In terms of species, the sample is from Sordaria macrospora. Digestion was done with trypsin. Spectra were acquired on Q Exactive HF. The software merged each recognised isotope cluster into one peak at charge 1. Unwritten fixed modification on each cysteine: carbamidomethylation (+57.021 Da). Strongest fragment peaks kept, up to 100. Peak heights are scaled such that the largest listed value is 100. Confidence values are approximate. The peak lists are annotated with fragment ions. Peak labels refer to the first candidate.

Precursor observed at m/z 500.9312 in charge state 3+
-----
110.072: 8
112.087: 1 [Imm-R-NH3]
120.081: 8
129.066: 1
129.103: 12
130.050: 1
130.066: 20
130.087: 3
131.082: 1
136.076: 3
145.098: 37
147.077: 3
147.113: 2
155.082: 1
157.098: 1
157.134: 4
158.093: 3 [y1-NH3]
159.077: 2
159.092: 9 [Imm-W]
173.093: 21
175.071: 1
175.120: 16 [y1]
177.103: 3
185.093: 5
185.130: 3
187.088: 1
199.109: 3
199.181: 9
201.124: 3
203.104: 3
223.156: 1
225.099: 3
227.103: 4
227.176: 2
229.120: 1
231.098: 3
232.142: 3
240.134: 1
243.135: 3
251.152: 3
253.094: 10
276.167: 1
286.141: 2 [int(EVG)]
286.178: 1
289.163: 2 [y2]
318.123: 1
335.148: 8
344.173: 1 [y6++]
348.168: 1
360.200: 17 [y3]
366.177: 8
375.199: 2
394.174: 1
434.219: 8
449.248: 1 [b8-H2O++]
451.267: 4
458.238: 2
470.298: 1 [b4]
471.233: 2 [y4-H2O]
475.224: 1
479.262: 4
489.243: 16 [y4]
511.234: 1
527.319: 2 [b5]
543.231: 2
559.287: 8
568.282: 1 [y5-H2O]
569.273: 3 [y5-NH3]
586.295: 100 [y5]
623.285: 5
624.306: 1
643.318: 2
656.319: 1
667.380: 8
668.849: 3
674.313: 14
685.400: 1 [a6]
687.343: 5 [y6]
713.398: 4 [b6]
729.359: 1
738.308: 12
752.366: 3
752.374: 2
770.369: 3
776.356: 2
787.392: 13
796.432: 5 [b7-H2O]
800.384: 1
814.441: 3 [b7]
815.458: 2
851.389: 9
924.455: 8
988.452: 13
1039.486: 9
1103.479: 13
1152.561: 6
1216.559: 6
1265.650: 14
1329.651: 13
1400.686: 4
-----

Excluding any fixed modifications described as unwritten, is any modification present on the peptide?
No modifications to list.

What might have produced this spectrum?
1. KLEVGWTTPEANR (confident)